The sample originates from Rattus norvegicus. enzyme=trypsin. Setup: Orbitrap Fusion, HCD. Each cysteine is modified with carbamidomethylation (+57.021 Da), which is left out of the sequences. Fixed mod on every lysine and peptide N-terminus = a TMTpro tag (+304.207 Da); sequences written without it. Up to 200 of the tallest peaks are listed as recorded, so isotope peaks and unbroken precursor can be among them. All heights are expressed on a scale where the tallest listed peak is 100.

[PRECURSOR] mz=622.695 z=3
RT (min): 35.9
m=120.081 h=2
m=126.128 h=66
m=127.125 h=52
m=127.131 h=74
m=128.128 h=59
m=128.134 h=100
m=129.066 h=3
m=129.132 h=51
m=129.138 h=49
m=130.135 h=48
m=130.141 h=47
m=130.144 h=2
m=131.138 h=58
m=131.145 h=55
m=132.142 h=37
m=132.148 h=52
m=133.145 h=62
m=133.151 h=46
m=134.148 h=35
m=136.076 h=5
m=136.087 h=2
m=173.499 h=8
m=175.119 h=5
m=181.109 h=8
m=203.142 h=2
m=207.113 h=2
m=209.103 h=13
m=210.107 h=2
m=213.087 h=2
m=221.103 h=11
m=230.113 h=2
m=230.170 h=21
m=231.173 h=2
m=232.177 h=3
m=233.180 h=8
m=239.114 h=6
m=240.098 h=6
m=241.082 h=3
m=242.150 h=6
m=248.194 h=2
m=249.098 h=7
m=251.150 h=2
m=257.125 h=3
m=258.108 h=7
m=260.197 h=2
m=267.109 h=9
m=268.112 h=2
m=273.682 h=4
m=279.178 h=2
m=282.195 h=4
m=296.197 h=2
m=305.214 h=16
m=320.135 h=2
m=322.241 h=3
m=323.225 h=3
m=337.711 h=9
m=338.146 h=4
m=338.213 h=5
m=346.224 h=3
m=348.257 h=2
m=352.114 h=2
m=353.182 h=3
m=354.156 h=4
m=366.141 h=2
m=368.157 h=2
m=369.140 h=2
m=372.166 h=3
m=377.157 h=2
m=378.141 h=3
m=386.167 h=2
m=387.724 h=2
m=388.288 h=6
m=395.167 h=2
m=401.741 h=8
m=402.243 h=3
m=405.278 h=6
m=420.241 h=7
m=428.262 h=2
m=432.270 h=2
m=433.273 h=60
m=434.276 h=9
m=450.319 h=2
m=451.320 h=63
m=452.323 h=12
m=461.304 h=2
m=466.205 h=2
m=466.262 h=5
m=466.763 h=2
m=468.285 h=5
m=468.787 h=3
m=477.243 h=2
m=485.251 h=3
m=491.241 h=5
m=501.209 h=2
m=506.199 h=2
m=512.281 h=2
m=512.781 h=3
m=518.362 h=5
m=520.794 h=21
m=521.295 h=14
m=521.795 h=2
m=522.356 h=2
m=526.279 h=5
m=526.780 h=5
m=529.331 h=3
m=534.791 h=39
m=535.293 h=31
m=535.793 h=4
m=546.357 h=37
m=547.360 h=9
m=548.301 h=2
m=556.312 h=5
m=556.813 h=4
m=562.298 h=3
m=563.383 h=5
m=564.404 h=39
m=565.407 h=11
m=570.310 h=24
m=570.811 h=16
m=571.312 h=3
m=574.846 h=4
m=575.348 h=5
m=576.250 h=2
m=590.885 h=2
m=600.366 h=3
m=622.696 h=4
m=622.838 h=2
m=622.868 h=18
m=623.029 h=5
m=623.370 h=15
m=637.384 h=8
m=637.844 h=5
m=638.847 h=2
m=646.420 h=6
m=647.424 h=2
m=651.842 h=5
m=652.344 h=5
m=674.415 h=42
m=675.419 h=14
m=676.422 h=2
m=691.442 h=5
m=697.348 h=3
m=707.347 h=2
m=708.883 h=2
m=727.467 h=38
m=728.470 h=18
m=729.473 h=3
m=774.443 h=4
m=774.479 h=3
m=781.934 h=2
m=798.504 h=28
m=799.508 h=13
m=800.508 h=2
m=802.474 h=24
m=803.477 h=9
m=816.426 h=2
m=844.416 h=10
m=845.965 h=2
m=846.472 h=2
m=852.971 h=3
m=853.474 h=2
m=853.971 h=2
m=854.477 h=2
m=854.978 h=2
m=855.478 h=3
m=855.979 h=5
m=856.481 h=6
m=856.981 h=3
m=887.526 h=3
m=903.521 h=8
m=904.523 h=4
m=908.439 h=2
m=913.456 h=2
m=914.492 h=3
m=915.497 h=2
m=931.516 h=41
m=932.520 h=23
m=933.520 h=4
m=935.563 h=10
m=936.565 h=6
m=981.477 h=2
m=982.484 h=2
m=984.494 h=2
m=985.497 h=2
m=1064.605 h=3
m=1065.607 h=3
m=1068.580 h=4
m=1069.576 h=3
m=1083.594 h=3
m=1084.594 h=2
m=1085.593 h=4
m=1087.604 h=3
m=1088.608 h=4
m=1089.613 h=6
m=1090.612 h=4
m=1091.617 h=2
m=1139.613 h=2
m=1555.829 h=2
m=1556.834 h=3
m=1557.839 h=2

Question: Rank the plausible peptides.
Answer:
1. QLQQEHAYLK - 0.99

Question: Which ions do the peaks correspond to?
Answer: reporter ion = 126.128, reporter ion = 127.125, reporter ion = 127.131, reporter ion = 128.128, reporter ion = 128.134, reporter ion = 129.132, reporter ion = 129.138, reporter ion = 130.135, reporter ion = 130.141, reporter ion = 130.144, reporter ion = 131.138, reporter ion = 131.145, reporter ion = 132.142, reporter ion = 132.148, reporter ion = 133.145, reporter ion = 133.151, reporter ion = 134.148, imm. Y = 136.076, internal HA-CO = 181.109, internal HA = 209.103, internal HA isotope = 210.107, internal QE-CO = 230.113, internal EH-CO = 239.114, internal QE-H2O = 240.098, internal LQ = 242.150, internal EH-H2O = 249.098, internal QQ = 257.125, internal QE = 258.108, internal EH = 267.109, internal EH isotope = 268.112, intact tag = 305.214, internal EHA-H2O = 320.135, internal EHA = 338.146, internal QQE-H2O = 368.157, internal HAY = 372.166, internal QEH-H2O = 377.157, internal QQE = 386.167, internal QEH = 395.167, a1 = 405.278, b1 = 433.273, b1 isotope = 434.276, y1 = 451.320, y1 isotope = 452.323, internal QEHA = 466.205, y5 2+ = 468.285, y5 2+ isotope = 468.787, internal HAYL = 485.251, internal EHAY = 501.209, a2 = 518.362, b6-NH3 2+ = 526.279, b6-NH3 2+ isotope = 526.780, b2-NH3 = 529.331, b6 2+ = 534.791, b6 2+ isotope = 535.293, b6 2+ 2nd isotope = 535.793, b2 = 546.357, b2 isotope = 547.360, y2 = 564.404, y2 isotope = 565.407, b7 2+ = 570.310, b7 2+ isotope = 570.811, b7 2+ 2nd isotope = 571.312, p 3+ = 622.696, p 3+ isotope = 623.029, a3 = 646.420, a3 isotope = 647.424, b8 2+ = 651.842, b8 2+ isotope = 652.344, b3 = 674.415, b3 isotope = 675.419, b3 2nd isotope = 676.422, y3 = 727.467, y3 isotope = 728.470, y3 2nd isotope = 729.473, a4 = 774.479, y4 = 798.504, y4 isotope = 799.508, y4 2nd isotope = 800.508, b4 = 802.474, b4 isotope = 803.477, a5 = 903.521, a5 isotope = 904.523, b5-NH3 = 914.492, b5-NH3 isotope = 915.497, b5 = 931.516, b5 isotope = 932.520, b5 2nd isotope = 933.520, y5 = 935.563, y5 isotope = 936.565, y6 = 1064.605, y6 isotope = 1065.607, b6 = 1068.580, b6 isotope = 1069.576, b7 = 1139.613

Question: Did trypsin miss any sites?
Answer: None were missed.